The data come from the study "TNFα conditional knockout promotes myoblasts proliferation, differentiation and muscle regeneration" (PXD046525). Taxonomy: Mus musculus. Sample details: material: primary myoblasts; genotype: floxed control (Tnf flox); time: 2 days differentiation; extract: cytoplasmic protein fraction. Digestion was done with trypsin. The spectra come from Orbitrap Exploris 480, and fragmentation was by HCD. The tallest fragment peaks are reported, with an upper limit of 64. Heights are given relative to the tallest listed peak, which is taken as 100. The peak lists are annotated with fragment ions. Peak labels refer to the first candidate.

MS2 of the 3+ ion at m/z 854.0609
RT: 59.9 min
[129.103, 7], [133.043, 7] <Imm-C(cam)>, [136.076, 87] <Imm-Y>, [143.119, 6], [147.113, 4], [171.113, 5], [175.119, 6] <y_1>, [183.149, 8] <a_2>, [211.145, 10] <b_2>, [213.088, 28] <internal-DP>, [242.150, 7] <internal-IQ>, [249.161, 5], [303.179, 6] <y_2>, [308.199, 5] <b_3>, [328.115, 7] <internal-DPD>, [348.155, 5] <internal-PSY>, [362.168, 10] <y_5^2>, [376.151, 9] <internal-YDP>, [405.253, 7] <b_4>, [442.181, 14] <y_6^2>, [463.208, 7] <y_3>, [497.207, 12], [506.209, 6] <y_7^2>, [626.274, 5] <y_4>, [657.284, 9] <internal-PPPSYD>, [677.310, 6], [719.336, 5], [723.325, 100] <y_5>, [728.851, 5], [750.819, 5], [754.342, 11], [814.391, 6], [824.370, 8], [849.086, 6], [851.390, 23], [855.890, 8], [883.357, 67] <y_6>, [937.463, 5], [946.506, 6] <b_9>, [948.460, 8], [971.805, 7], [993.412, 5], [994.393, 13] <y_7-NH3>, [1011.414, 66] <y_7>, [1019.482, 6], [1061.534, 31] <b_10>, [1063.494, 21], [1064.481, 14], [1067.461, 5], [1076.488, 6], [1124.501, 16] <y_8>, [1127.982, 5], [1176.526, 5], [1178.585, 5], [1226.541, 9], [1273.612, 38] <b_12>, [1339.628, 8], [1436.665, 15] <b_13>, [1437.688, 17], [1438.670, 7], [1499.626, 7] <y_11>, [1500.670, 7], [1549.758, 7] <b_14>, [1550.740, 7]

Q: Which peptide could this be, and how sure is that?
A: LPPPPPPSYDPDYIQC(cam)PYC(cam)QR, almost certain, 99%

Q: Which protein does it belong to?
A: Zinc finger C2HC domain-containing protein 1A (Zc2hc1a, Q8BJH1), residues 107 to 127.

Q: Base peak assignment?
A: m/z: 723.325 | Ion: y_5 | Description: the last 5 residues (PYCQR), charge 1+

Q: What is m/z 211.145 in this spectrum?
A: The identity of the m/z 211.145 peak is b_2: the first 2 residues (LP), charge 1+.